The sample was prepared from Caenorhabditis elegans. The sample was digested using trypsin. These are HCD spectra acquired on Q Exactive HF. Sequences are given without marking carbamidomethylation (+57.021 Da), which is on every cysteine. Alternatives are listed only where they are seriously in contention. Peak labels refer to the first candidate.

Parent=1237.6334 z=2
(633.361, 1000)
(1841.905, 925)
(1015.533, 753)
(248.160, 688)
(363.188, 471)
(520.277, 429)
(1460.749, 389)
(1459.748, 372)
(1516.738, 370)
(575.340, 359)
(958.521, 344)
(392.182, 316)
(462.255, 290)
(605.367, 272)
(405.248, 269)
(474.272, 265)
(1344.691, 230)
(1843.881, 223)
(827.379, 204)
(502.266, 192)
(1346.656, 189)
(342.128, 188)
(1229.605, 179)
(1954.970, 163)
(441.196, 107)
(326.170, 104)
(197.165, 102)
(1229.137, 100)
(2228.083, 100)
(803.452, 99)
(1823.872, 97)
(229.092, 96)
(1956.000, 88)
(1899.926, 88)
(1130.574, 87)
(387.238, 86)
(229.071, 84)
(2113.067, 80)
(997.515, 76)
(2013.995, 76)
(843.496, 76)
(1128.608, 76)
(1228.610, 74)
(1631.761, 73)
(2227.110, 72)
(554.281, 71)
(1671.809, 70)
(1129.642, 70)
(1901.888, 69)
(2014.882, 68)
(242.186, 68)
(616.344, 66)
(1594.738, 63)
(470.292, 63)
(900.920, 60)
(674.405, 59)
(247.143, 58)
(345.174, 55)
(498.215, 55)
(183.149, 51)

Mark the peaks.
633.361 is b5, 1841.905 is y17, 1015.533 is b9, 248.160 is y2, 363.188 is y3, 520.277 is b4, 1460.749 is b13 13C, 1459.748 is b13, 1516.738 is y14, 575.340 is y5, 958.521 is b8, 392.182 is internal LYD, 462.255 is y4, 605.367 is a5, 405.248 is b3, 1344.691 is y12, 502.266 is b4-H2O, 1346.656 is b12, 342.128 is internal PDE, 1954.970 is y18, 441.196 is internal PDEV, 326.170 is internal DLP, 803.452 is y7, 1823.872 is y17-H2O, 1899.926 is b17, 1130.574 is b10, 387.238 is b3-H2O, 997.515 is y9-H2O, 843.496 is b7, 1128.608 is y10, 1228.610 is p-H2O 2+, 1631.761 is y15, 2227.110 is b20, 554.281 is internal PDEVL, 1671.809 is b15, 242.186 is b2, 900.920 is b16 2+, 674.405 is y6, 345.174 is y3-H2O

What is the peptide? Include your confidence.
KLYDLPIDGDSELPDEVLVDTK, 99%

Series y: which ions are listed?
y2, y3, y4, y5, y6, y7, y10, y12, y14, y15, y17 and y18.

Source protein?
Acetyl-CoA carboxylase (pod-2, H2L0M0), residues 526 to 547.

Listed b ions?
b2, b3, b4, b5, b7, b8, b9, b10, b12, b13, b15, b16, b17 and b20.

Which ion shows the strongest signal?
The signal at m/z 633.361 corresponds to b5, namely the first 5 residues (KLYDL), charge 1+.